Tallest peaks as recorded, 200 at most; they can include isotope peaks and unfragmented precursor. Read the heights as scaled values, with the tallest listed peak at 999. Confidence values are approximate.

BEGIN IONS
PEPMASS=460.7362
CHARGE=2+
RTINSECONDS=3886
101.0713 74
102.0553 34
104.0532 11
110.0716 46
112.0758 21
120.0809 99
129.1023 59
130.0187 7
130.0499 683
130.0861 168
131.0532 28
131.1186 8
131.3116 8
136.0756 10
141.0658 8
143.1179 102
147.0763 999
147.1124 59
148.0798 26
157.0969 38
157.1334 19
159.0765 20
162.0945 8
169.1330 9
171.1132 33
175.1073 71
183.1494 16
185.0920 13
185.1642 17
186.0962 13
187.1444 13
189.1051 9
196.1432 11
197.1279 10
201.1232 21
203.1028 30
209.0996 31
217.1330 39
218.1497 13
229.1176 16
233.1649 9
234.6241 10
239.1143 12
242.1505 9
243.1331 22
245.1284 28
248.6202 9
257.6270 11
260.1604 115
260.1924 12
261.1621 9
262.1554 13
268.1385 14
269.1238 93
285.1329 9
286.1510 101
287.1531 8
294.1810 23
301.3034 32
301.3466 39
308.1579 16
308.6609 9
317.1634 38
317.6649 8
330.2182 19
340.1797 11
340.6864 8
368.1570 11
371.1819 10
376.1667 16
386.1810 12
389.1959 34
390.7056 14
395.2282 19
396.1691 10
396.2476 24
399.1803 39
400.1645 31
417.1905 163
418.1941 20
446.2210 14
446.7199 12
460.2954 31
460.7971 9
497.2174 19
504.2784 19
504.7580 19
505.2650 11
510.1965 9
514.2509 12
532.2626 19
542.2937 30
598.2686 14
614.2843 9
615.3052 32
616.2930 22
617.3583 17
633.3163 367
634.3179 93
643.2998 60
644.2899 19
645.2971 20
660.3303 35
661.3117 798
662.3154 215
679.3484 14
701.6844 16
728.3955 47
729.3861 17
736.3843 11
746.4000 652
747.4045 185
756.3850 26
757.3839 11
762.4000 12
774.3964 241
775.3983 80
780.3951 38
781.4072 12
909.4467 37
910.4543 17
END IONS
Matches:
1) ERMPFIQ | highly likely
Elemental formula: C41H65N11O11S | Monoisotopic mass: 919.4586 Da | Precursor error: -0.8 ppm | Intensity explained: 75% | Backbone bonds with an ion: 5 of 6 | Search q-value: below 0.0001 | Observed mass: 919.458 Da | Stretches of unproven order: E1-R2
Matched peaks: 147.08 y1, 661.31 b5, 130.05 y1-NH3, 746.40 a6, 633.32 a5, 774.40 b6, 662.32 b5 isotope, 747.40 a6 isotope, 417.19 b3, 260.16 y2, 286.15 b2, 120.08 F immonium, 634.32 a5 isotope, 269.12 b2-NH3, 775.40 b6 isotope, 101.07 Q immonium, 643.30 b5-H2O, 217.13 PF-CO internal, 399.18 b3-H2O, 389.20 a3, 102.06 a1, 400.16 b3-NH3, 131.05 y1-NH3 isotope, 245.13 PF internal, 148.08 y1 isotope, 756.39 b6-H2O, 243.13 y2-NH3, 418.19 b3 isotope, 504.28 y4, 644.29 b5-NH3, 497.22 b4-NH3, 376.17 MPF internal, 268.14 b2-H2O, 257.63 b4²⁺, 757.38 b6-H2O isotope, 104.05 M immonium, 261.16 FI internal, 233.16 FI-CO internal, 248.62 b4-H2O²⁺, 242.15 y2-H2O, 287.15 b2 isotope

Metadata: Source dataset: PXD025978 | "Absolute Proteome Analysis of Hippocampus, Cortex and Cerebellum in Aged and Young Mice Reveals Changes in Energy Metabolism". The sample under study is from Mus musculus. Recorded for this sample: strain: C57BL/10J; extract: SDS lysate, MED FASP LysC and trypsin digest. The enzyme used for digestion was trypsin. These are HCD spectra acquired on Q Exactive HF.